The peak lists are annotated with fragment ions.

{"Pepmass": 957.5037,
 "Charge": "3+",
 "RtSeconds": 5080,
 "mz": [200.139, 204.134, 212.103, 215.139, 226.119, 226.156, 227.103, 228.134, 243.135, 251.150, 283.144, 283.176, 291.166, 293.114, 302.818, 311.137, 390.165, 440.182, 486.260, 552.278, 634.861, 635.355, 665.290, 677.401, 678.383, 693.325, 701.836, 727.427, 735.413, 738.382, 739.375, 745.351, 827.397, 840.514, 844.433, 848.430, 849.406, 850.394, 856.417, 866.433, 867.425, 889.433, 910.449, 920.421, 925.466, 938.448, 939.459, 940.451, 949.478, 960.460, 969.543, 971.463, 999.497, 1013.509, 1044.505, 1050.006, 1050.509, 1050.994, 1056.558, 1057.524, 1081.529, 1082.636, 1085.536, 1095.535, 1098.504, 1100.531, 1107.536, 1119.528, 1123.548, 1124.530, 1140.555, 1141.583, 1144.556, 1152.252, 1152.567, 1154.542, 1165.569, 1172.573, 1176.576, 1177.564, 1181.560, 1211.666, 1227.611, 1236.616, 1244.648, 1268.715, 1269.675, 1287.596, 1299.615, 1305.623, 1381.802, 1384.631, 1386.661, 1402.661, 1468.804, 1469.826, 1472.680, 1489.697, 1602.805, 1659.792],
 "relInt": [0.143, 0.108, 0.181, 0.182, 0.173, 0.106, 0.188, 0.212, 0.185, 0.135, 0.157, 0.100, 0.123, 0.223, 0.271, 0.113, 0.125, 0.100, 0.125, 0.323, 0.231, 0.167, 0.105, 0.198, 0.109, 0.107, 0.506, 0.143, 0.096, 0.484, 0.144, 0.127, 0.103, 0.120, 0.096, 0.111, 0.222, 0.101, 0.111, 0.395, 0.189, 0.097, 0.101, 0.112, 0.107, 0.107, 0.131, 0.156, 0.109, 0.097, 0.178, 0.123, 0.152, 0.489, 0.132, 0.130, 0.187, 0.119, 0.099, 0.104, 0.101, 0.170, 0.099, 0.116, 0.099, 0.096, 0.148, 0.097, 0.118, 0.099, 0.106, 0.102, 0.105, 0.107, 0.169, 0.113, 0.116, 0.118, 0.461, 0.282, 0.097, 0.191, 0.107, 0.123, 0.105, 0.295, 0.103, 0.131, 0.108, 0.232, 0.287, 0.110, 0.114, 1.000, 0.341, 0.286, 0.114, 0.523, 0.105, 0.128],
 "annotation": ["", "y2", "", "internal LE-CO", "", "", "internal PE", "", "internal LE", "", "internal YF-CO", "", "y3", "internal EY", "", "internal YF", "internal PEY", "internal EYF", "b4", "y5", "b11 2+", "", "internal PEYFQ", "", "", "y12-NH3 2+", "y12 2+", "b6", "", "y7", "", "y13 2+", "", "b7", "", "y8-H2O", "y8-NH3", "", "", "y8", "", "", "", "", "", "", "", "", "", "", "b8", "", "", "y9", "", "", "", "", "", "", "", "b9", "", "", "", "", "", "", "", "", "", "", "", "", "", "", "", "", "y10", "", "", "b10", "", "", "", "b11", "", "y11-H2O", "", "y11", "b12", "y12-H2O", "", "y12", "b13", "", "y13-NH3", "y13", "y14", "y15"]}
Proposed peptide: KLEDKILELEGISPEYFQSVNFSGK (confidence 0.99)
Modifications: none
Molecular formula: C131H204N30O42
Precursor mass error: +5.0 ppm
Cleavages seen: 17 of 24
Taxon: Mus musculus
Precursor neutral mass: 2869.489 Da
Order not fixed by the main ion series: K1-D4, K5-I6, S19-V20, N21-F22, G24-K25

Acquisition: The sample was taken from Mus musculus. The sample: strain: NRAS-mutated mouse melanoma cells; material: cultured melanoma cells; medium: HAM F-12 with 10% fetal bovine serum; extract: anti-ARAF immunoprecipitation, on-bead tryptic digest. Proteins were digested with trypsin. How were the spectra acquired? On Q Exactive HF-X, using HCD.